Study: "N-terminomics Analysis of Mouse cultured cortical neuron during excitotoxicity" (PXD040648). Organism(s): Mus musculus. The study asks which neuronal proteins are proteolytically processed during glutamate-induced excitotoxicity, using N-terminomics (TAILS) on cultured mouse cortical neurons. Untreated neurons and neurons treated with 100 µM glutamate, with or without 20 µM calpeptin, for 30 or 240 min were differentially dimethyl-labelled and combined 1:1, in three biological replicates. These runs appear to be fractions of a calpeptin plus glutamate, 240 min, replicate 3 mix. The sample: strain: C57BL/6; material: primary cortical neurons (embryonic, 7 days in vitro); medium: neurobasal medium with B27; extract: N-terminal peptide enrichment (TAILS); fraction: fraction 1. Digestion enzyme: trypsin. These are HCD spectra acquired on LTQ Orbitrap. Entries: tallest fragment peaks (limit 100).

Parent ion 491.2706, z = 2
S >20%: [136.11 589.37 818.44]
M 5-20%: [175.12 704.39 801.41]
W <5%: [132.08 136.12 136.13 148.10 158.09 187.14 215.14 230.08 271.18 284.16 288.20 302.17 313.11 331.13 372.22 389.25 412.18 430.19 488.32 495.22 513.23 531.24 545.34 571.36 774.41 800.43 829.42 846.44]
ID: [Dimethyl:2H(4)]-MNDTVTIR
Confidence: 0.45
Not ruled out: [Dimethyl:2H(4)]-MNDTVTLR (0.45)
These differ only by I and L, which have the same mass.
Marked peaks, assuming the first: a1 136.11, y1-NH3 158.09, y1 175.12, int TI-CO 187.14, int TI 215.14, int ND 230.08, y2-NH3 271.18, int TVT-H2O 284.16, y2 288.20, int TVT 302.17, int NDT-H2O 313.11, int NDT 331.13, y3-NH3 372.22, y3 389.25, int NDTV 430.19, y4 488.32, y5-H2O 571.36, y5 589.37, y6 704.39, y7-H2O 800.43, y7-NH3 801.41, y7 818.44